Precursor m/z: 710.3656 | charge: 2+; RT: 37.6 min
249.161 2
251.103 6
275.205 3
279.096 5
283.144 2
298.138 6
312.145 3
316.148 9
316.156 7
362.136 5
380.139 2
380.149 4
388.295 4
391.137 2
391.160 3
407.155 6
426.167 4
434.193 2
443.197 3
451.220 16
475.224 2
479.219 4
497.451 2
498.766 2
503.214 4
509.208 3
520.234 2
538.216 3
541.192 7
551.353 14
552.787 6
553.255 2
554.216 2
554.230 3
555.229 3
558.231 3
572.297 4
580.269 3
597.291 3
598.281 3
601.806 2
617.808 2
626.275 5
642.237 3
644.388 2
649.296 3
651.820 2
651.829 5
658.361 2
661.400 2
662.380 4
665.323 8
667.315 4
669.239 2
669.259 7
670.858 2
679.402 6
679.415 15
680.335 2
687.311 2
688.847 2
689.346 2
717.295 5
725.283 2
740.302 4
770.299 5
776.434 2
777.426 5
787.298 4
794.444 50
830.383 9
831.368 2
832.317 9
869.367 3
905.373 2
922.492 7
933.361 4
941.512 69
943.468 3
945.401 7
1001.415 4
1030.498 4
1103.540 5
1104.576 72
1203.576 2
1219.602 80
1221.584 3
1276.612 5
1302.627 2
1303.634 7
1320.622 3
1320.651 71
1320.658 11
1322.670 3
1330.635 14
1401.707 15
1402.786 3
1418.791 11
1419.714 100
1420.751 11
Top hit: VTDYFDQYLKK
Confidence in the match: 0.99
Also possible: -
PTMs: none
Elemental formula: C67H98N14O20
Monoisotopic mass: 1418.7082 Da
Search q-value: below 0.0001
Precursor neutral mass: 1418.717 Da
Residues whose order the peaks leave open: none
Fragment assignments:
mz,ion
251.103,int DY-CO
275.205,y2+
279.096,int DY
298.138,b3-H2O+
316.148,b3+
362.136,int TDY-H2O
380.149,int TDY
388.295,y3+
391.160,int FDQ
407.155,int DQY
426.167,int DYF
451.220,a4+
479.219,b4+
541.192,int DYFD
551.353,y4+
552.787,y8++
626.275,b5+
651.820,y10-H2O++
662.380,y5-NH3+
679.415,y5+
776.434,y6-H2O+
777.426,y6-NH3+
794.444,y6+
869.367,b7+
941.512,y7+
1104.576,y8+
1219.602,y9+
1302.627,y10-H2O+
1303.634,y10-NH3+
1320.651,y10+
1419.714,precursor+

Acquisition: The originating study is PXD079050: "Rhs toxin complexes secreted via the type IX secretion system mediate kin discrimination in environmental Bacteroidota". The material is from Chryseobacterium nematophagum. Sample conditions: material: culture supernatant (secreted proteins); time: overnight culture; extract: TCA precipitation. Protease: trypsin. Instrument = timsTOF HT.